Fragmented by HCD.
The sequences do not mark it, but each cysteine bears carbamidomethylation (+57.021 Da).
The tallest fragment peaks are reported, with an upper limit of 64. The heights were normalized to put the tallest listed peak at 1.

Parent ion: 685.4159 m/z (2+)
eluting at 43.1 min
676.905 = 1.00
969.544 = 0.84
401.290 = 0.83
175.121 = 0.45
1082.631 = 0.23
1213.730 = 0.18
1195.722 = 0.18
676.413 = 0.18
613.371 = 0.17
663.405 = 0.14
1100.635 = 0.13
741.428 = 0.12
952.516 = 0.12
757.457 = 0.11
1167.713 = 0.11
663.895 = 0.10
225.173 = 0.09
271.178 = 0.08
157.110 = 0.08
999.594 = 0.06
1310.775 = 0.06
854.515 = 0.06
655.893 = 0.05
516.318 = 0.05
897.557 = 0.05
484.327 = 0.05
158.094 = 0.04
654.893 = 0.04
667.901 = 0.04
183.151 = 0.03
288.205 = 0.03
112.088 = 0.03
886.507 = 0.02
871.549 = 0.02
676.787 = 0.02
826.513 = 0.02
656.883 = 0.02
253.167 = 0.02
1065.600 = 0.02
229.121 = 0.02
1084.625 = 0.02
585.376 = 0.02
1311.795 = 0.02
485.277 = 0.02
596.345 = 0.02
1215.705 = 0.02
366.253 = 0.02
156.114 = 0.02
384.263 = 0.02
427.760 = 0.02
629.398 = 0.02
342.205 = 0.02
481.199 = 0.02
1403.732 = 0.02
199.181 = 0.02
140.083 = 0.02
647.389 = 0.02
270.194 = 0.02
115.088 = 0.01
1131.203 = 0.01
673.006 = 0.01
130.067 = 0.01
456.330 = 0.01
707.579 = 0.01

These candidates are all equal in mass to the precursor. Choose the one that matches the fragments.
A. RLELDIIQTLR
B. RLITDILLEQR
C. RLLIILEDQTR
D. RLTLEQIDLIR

Candidate D: RLTLEQIDLIR.

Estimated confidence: 99%
Fragment annotation: imm R-NH3 = 112.088; y1-H2O = 157.110; y1-NH3 = 158.094; y1 = 175.121; internal ID = 229.121; b2-NH3 = 253.167; b2 = 270.194; y2-NH3 = 271.178; y2 = 288.205; internal IDL = 342.205; y3-NH3 = 384.263; y3 = 401.290; b7^2+ = 427.760; a4 = 456.330; b4 = 484.327; b8^2+ = 485.277; y4 = 516.318; a5 = 585.376; b5-NH3 = 596.345; b5 = 613.371; y5 = 629.398; precursor-H2O^2+ = 676.413; precursor-NH3^2+ = 676.905; b6 = 741.428; y6 = 757.457; b7 = 854.515; y7 = 886.507; b8-NH3 = 952.516; b8 = 969.544; y8 = 999.594; b9-NH3 = 1065.600; b9 = 1082.631; y9 = 1100.635; a10 = 1167.713; b10 = 1195.722; y10 = 1213.730